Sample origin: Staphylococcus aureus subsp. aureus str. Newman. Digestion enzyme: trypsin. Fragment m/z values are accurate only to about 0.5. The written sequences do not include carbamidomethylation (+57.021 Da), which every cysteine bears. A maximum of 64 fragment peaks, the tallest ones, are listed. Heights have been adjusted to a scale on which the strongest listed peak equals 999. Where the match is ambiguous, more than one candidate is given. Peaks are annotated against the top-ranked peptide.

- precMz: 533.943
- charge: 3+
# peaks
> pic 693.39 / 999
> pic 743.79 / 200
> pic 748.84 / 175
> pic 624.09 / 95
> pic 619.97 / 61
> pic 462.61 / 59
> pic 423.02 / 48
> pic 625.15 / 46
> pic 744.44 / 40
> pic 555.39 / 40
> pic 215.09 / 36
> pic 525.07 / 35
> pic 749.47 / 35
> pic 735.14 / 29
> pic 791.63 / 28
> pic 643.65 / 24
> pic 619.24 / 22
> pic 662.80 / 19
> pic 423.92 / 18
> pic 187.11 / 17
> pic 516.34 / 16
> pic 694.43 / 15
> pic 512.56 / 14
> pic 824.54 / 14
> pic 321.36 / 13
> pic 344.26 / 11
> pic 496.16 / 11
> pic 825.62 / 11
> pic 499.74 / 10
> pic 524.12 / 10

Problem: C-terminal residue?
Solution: R = arginine.

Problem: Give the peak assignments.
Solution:
555.39,y9(2+)
619.97,y10(2+)
693.39,y11(2+)
743.79,y12(2+)
215.09,b2
735.14,y12-18(2+)

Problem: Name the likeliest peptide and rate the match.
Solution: LTFENYGLDPEK[+8.0142]R[+10.0083] - secure

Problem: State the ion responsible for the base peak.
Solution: m/z 693.39 is y11(2+): the last 11 residues (FENYGLDPEKR), charge 2+.